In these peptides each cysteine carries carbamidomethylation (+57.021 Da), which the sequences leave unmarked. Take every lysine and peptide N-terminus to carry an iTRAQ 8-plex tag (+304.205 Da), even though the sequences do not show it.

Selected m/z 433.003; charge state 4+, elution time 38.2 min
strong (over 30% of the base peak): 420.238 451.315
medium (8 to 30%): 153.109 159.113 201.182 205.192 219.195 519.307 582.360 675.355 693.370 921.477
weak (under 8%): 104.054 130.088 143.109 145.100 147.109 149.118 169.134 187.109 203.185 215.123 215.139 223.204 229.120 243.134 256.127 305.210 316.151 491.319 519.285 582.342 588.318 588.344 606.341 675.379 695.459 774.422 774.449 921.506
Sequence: DVSSVELLMK, probability 99%
PTMs: only the fixed ones; Elemental formula: C62[13C]14H133N17[15N]2O23S; Intensity explained: 70%; Bond coverage: 7 of 9; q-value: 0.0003; Observed mass: 1727.983 Da
Peak annotations: b_1 at 420.24, y_1 at 451.32, y_2 at 582.36, b_4-H2O at 675.36, b_2 at 519.31, b_6 at 921.48, b_4 at 693.37, int VS-CO at 159.11, int VE at 229.12, int EL-CO at 215.14, b_3 at 606.34, int VS at 187.11, b_3-H2O at 588.32, b_5-H2O at 774.42, int EL at 243.13, imm M at 104.05, cleaved tag at 305.21, a_2 at 491.32, int SVE at 316.15

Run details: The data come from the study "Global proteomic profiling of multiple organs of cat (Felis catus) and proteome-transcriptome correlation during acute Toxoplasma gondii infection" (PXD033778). The sample material stems from Felis catus. Sample conditions: time: 7 days post-infection. The digestion used trypsin. Mass spectrometer used: TripleTOF 5600.